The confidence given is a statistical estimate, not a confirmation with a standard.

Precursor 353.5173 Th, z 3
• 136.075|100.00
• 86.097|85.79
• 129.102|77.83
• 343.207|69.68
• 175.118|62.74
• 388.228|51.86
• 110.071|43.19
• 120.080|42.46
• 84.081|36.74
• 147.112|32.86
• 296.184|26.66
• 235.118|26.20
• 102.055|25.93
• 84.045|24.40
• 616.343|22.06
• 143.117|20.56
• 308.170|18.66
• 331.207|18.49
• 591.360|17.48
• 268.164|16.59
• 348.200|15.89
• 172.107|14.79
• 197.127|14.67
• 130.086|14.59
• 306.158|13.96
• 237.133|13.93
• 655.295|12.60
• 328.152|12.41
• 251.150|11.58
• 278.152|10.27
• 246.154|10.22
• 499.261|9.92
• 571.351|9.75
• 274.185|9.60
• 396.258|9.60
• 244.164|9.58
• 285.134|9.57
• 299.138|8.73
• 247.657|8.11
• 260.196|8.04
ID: AVHFSEGGVR - 99%
Modified residues: none
Molecular formula: C46H71N15O14
Calculated mass: 1057.5305 Da
Share of listed intensity explained: 31%
Backbone bonds with an ion: 5 of 9
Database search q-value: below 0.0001
Neutral mass: 1057.530 Da
Fragment matches: 175.12 y1 +R, 274.19 y2 +V, 331.21 y3 +G, 388.23 y4 +G, 308.17 b3 +AVH, 499.26 y5-H2O, 143.12 a2, 84.05 immonium E-H2O, 102.06 immonium E, 110.07 immonium H, 120.08 immonium F

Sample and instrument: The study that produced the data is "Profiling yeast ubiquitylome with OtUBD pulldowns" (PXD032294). This one is from Saccharomyces cerevisiae. Sample details: material: whole cell lysate, affinity pulldown eluate; medium: YPD; time: mid-exponential phase. Digestion protease: trypsin. The measurements were made on Q Exactive.